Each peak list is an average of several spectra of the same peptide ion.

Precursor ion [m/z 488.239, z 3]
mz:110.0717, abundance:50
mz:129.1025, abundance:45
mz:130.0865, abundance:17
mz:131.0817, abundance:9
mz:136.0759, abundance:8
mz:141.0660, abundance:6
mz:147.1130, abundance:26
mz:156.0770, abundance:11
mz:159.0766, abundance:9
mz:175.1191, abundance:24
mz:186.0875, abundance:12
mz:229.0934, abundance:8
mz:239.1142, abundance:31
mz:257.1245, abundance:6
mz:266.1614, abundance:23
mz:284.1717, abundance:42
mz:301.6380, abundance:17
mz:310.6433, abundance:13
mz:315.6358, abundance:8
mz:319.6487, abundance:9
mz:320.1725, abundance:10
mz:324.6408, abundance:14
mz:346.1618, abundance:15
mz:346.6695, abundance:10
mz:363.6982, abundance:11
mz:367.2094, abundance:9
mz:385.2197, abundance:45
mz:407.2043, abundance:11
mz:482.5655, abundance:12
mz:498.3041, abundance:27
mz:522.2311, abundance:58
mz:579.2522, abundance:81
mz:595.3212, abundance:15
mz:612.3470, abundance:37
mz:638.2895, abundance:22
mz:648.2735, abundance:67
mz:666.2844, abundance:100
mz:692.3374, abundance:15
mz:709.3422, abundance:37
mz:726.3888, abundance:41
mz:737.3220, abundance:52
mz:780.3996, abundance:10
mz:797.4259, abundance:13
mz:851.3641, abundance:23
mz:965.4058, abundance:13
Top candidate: RYSDGSANNLTHK
Confidence: very strong, 99%
Formula: C60H95N21O22
Backbone bonds with an ion: 11 of 12
Protein match: Ribonucleoside-diphosphate reductase 1 subunit alpha (nrdA, P00452)
Residues: 530-542
Taxon: Escherichia coli
Stretches of unproven order: R1-Y2
Annotation: 666.2844 = b6 | 579.2522 = b5 | 648.2735 = b6-H2O | 522.2311 = b4 | 737.3220 = b7 | 110.0717 = H immonium | 129.1025 = y1-H2O | 385.2197 = y3 | 284.1717 = y2 | 726.3888 = y6 | 612.3470 = y5 | 239.1142 = int TH | 498.3041 = y4 | 147.1130 = y1 | 266.1614 = y2-H2O | 851.3641 = b8 | 638.2895 = a6 | 130.0865 = y1-NH3 | 595.3212 = y5-NH3 | 324.6408 = b6-H2O²⁺ | 965.4058 = b9 | 797.4259 = y7 | 482.5655 = prec-NH3³⁺ | 186.0875 = int AN | 407.2043 = b3 | 363.6982 = y6²⁺ | 320.1725 = b2 | 780.3996 = y7-NH3 | 367.2094 = y3-H2O | 131.0817 = int SA-CO | 159.0766 = int SA | 136.0759 = Y immonium | 229.0934 = int NN | 141.0660 = int SA-H2O

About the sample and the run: The sample was sourced from Escherichia coli. Spectra were acquired by HCD fragmentation.